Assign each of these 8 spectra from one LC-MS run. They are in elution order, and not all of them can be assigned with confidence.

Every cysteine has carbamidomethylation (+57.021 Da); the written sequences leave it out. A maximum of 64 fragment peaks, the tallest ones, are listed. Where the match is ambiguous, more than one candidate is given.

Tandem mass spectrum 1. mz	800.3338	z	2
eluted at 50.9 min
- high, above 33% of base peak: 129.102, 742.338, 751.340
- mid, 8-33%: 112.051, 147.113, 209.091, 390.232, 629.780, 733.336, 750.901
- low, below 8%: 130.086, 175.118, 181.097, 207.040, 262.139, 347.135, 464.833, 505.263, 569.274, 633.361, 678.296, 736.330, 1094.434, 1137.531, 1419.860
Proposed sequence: [-17.0265]-QPSS[+79.9663]PYEDKDKDK
Est. probability: 80%
Lower-ranked matches: [-17.0265]-QPS[+79.9663]SPYEDKDKDK 20%
Identified fragments, taking the likeliest candidate: 129.10: y1-H2O | 130.09: y1-NH3 | 147.11: y1 | 181.10: a2 | 209.09: b2 | 262.14: y2 | 390.23: y3 | 505.26: y4 | 569.27: y9++ | 633.36: y5 | 678.30: b12-H3PO4++ | 751.34: precursor-H3PO4++ | 1137.53: y9

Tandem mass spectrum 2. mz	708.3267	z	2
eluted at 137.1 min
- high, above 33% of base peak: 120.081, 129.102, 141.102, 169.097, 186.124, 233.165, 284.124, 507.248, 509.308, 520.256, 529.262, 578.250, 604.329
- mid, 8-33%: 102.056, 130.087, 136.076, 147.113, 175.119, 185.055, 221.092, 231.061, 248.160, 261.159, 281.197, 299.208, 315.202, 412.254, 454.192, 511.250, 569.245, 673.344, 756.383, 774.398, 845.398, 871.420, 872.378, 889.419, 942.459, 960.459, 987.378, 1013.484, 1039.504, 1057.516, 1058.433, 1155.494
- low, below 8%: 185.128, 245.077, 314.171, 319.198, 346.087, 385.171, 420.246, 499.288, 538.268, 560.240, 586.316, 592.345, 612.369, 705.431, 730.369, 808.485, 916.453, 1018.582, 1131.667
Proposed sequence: LFPADTS[+79.9663]PSTATK
Est. probability: 90%
Lower-ranked matches: LFPADT[+79.9663]SPSTATK 10%
Elemental formula: C59H95N14O24P
Order not fixed by the main ion series: L1-F2, A4-D5, T6-S7, P8-S9
Identified fragments, taking the likeliest candidate: 120.08: Imm-F | 129.10: y1-H2O | 130.09: y1-NH3 | 141.10: internal PA-CO | 147.11: y1 | 169.10: internal PA | 233.17: a2 | 248.16: y2 | 261.16: b2 | 284.12: internal PAD | 319.20: y3 | 385.17: internal PADT | 420.25: y4 | 529.26: y11-H3PO4++ | 569.25: y11-H2O++ | 578.25: y11++ | 586.32: y6-H2O | 604.33: y6 | 774.40: y8-H3PO4 | 872.38: y8 | 889.42: y9-H3PO4 | 960.46: y10-H3PO4 | 1057.52: y11-H3PO4 | 1058.43: y10 | 1155.49: y11

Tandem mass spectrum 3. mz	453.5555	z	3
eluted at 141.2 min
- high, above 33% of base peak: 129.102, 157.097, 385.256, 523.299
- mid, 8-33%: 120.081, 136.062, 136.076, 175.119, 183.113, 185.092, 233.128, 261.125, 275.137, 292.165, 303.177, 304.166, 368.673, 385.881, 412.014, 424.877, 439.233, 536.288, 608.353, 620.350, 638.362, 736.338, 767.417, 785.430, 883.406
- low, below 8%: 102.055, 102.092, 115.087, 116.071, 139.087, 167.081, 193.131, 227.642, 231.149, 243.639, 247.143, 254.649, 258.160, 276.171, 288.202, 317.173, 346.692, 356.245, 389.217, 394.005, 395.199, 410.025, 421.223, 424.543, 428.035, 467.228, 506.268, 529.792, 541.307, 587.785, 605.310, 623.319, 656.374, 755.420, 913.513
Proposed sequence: SPYKFPSS[+79.9663]PLR
Est. probability: 85%
Lower-ranked matches: SPYKFPS[+79.9663]SPLR 15%
Elemental formula: C60H92N15O19P
Order not fixed by the main ion series: Y3-K4, P6-S8
Identified fragments, taking the likeliest candidate: 120.08: Imm-F | 136.08: Imm-Y | 157.10: a2 | 167.08: b2-H2O | 175.12: y1 | 185.09: b2 | 193.13: y3++ | 227.64: y4-H3PO4++ | 288.20: y2 | 368.67: y6++ | 385.26: y3 | 389.22: internal PYK | 395.20: b7-H2O++ | 424.54: y10+++ | 424.88: y10+++ M+1 | 439.23: internal YKF | 536.29: internal PYKF | 541.31: y5-H3PO4 | 587.79: y9++ | 605.31: b5-H2O | 623.32: b5 | 638.36: y6-H3PO4 | 736.34: y6 | 785.43: y7-H3PO4 | 883.41: y7

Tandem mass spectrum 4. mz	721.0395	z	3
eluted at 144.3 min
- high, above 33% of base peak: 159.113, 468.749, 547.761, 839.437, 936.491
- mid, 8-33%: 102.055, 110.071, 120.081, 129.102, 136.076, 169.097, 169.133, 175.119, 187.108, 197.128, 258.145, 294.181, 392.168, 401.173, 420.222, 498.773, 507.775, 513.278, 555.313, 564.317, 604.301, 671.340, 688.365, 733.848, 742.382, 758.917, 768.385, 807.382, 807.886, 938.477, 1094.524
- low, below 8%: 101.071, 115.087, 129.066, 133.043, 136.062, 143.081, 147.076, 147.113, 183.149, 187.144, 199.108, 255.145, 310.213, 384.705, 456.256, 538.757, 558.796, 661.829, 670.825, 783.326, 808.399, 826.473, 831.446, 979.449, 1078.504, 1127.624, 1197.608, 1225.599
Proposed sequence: RRYSAS[+79.9663]PLTLPPAGSAPSPR
Est. probability: 60%
Lower-ranked matches: RRYS[+79.9663]ASPLTLPPAGSAPSPR 30%
Identified fragments, taking the likeliest candidate: 101.07: internal AG-CO | 129.07: internal AG | 136.08: Imm-Y | 169.10: internal PA | 175.12: y1 | 255.15: y2-NH3 | 392.17: b6-H2O++ | 401.17: b6++ | 420.22: y9++ | 456.26: y4 | 468.75: y10++ | 507.78: b9-H3PO4++ | 547.76: b9-H2O++ | 564.32: b10-H3PO4++ | 604.30: b10-H2O++ | 661.83: b11++ | 671.34: y7 | 742.38: y8 | 783.33: b6-H2O | 839.44: y9 | 936.49: y10 | 1094.52: b9-H2O | 1127.62: b10-H3PO4 | 1197.61: a10 | 1225.60: b10

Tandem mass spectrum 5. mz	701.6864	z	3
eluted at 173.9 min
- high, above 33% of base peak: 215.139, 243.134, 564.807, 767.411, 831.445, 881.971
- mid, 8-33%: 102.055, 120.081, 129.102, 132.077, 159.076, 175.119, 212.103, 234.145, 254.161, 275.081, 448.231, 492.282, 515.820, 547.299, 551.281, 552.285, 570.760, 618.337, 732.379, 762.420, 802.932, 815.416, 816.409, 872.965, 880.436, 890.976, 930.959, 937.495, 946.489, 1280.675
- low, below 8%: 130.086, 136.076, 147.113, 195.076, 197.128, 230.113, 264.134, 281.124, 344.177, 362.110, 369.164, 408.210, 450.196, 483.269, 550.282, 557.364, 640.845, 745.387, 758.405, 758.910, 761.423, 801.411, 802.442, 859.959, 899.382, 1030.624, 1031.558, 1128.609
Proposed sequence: LETGAPRPPATVT[+79.9663]NAVSWR
Est. probability: 90%
Lower-ranked matches: LETGAPRPPAT[+79.9663]VTNAVSWR 10%
Elemental formula: C89H144N27O30P
Order not fixed by the main ion series: L1-E2, G4-A5, P6-T13, S17-W18
Identified fragments, taking the likeliest candidate: 102.06: Imm-E | 159.08: internal TG | 175.12: y1 | 212.10: internal TGA-H2O | 215.14: a2 | 230.11: internal TGA | 243.13: b2 | 254.16: internal PR | 408.21: y7-H3PO4++ | 448.23: y3 | 547.30: y4 | 551.28: b6-H2O | 618.34: y5 | 640.85: y12-H3PO4++ | 732.38: y6 | 767.41: y14-H3PO4++ | 802.93: y15-H3PO4++ | 815.42: y7-H3PO4 | 816.41: y14++ | 831.45: y16-H3PO4++ | 880.44: y16++ | 881.97: y17-H3PO4++ | 930.96: y17++ | 946.49: y18-H3PO4++ | 1280.68: y12-H3PO4

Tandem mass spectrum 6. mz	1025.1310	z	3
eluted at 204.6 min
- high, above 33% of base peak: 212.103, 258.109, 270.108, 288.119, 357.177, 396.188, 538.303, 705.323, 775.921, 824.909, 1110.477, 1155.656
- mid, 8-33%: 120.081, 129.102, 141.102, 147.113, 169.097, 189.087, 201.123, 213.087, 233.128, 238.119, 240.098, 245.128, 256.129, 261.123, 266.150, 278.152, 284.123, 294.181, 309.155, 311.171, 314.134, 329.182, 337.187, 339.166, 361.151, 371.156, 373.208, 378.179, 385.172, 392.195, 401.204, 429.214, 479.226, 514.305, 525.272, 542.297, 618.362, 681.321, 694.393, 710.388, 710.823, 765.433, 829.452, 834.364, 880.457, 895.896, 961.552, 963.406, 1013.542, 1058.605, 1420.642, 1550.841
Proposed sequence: STS[+79.9663]VPAPYISVTPDASPNVFEEPESNMK
Est. probability: 40%
Lower-ranked matches: STSVPAPYISVT[+79.9663]PDASPNVFEEPESNMK 25%; STSVPAPYIS[+79.9663]VTPDASPNVFEEPESNMK 20%; anything else 15%
Identified fragments, taking the likeliest candidate: 120.08: Imm-F | 129.10: y1-H2O | 147.11: y1 | 189.09: b2 | 238.12: internal ASP-H2O | 256.13: internal ASP | 258.11: b3-H3PO4 | 261.12: y2-NH3 | 266.15: internal PAP | 278.15: y2 | 284.12: internal PDA | 311.17: internal PNV | 314.13: internal TPD | 357.18: b4-H3PO4 | 371.16: internal PDAS | 385.17: internal TPDA | 392.20: y3 | 429.21: internal PAPY | 479.23: y4 | 542.30: internal PAPYI | 705.32: y6 | 710.82: y12++ | 834.36: y7 | 895.90: y16++ | 963.41: y8 | 1110.48: y9 | 1420.64: y12

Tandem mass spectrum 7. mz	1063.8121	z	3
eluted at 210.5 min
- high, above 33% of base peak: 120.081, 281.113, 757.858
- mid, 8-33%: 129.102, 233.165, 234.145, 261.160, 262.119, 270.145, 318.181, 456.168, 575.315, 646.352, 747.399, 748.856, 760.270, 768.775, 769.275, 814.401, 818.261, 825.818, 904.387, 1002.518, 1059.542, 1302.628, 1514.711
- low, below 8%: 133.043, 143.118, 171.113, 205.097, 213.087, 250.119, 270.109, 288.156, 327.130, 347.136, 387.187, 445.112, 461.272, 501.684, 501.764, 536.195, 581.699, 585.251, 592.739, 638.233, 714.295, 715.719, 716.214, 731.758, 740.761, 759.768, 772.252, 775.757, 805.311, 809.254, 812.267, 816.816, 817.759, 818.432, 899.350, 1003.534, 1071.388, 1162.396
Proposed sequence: NYS[+79.9663]PTEMVCISSLLPDGGEGPSATANGGLSK
Est. probability: 98%
Elemental formula: C130H210N35O52PS2
Order not fixed by the main ion series: N1-S3, P4-E6, M7-C9, I10-L13, P15-D16, G17-E19, P21-S22, G27-L29, S30-K31
Identified fragments: 129.10: y1-H2O | 133.04: Imm-C(cam) | 234.15: y2 | 250.12: a2 | 270.11: internal PDG | 270.15: internal ISS-H2O | 288.16: internal ISS | 327.13: internal PDGG | 347.14: b3-H3PO4 | 445.11: b3 | 461.27: y5 | 501.76: y11++ | 575.32: y6 | 646.35: y7 | 747.40: y8 | 748.86: y17-H2O++ | 757.86: y17++ | 772.25: b6 | 805.31: b7-H3PO4 | 814.40: y18++ | 818.43: y9 | 904.39: b8-H3PO4 | 1002.52: y11 | 1059.54: y12 | 1162.40: b9 | 1302.63: y15 | 1514.71: y17

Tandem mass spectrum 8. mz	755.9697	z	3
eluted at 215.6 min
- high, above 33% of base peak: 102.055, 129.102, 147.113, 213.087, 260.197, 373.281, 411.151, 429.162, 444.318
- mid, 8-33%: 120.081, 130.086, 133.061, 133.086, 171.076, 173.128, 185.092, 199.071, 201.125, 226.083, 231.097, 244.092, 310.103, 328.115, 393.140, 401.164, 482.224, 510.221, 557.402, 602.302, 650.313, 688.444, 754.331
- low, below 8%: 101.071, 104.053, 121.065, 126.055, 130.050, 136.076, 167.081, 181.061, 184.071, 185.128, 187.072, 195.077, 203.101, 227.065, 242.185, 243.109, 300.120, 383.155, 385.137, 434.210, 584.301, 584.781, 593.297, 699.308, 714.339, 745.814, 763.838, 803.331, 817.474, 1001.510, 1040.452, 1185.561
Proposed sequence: [-17.0265]-QSETVDQNS[+79.9663]DS[+79.9663]DEMLAILK
Est. probability: 95%
Elemental formula: C86H142N22O43P2S
Order not fixed by the main ion series: Q1-S2, V5-E13
Identified fragments: 101.07: Imm-Q | 102.06: Imm-E | 104.05: Imm-M | 129.10: y1-H2O | 130.09: y1-NH3 | 147.11: y1 | 171.08: a2 | 173.13: internal TV-CO | 181.06: b2-H2O | 185.13: internal LA | 199.07: b2 | 201.13: internal TV | 203.10: internal ET-CO | 213.09: internal ET-H2O | 231.10: internal ET | 242.19: y2-H2O | 243.11: internal QN | 244.09: internal DQ | 260.20: y2 | 300.12: a3 | 310.10: b3-H2O | 328.12: b3 | 373.28: y3 | 401.16: a4 | 411.15: b4-H2O | 429.16: b4 | 444.32: y4 | 510.22: b5-H2O | 557.40: y5 | 688.44: y6 | 699.31: y12-H3PO4++

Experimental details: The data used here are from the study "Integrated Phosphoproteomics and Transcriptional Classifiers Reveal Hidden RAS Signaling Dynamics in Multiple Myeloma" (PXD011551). The biological material was derived from Homo sapiens. Sample conditions: health: multiple myeloma; strain: AMO-1; extract: phosphopeptide enrichment (Fe3+-IMAC). The enzyme used for digestion was trypsin. For these measurements the instrument was Q Exactive Plus and fragmentation was done by HCD.